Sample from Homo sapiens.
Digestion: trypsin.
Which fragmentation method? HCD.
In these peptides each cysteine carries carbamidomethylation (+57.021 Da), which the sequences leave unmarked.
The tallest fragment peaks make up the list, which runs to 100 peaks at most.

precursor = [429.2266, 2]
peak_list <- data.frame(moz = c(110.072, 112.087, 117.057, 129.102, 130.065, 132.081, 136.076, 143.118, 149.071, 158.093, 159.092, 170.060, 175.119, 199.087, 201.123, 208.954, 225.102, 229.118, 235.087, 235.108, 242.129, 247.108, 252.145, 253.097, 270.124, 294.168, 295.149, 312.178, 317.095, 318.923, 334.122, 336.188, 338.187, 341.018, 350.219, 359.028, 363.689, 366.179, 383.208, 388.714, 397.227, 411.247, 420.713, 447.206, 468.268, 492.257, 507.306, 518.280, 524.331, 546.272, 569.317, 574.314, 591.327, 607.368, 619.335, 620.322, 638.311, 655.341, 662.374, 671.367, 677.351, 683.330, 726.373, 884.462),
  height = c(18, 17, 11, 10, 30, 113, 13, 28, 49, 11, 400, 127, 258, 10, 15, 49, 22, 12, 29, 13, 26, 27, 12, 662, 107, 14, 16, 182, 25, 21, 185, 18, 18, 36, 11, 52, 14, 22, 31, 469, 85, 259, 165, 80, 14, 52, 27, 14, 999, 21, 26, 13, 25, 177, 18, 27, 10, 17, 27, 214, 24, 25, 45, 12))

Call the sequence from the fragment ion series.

Converting the precursor at m/z 429.2266 (2+) to neutral mass gives 856.439 Da.

y ladder from the C-terminus, baseline water + proton = 19.018:
y1 175.119: +156.101 = R
y2 312.178: +137.059 = H
y3 411.247: +99.069 = V
y4 524.331: +113.084 = L/I
y5 671.367: +147.036 = M(+15.99)
Gap from the last y ion to MH+: 186.08 = W

b series, N-terminal residue first, counted from a proton (1.007):
b2 334.122: +333.115 = a gap that could be M(+15.99) + W
b3 447.206: +113.084 = L/I
b4 546.272: +99.066 = V
b5 683.330: +137.058 = H
Subtract the last b ion from the whole peptide (MH+, less water): 156.11 = R

matched_peptide = WM(+15.99)LVHR; calculated_mass = 856.438 Da. The steps do not tell L from I, so the letters chosen there are not shown by the ladders.

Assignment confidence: high
Assignments:
m/z 524.33: y4
m/z 159.09: immonium W
m/z 411.25: y3
m/z 175.12: y1
m/z 671.37: y5
m/z 334.12: b2
m/z 312.18: y2
m/z 607.37: y5-CH4SO
m/z 420.71: precursor-NH3^2
m/z 270.12: b2-CH4SO
m/z 397.23: precursor-CH4SO^2
m/z 447.21: b3
m/z 383.21: b3-CH4SO
m/z 507.31: y4-NH3
m/z 683.33: b5
m/z 546.27: b4
m/z 110.07: immonium H
m/z 336.19: y5^2
m/z 619.34: b5-CH4SO
m/z 655.34: a5
m/z 112.09: immonium R-NH3
m/z 295.15: y2-NH3
m/z 294.17: y2-H2O
m/z 518.28: a4
m/z 350.22: internal LVH
m/z 158.09: y1-NH3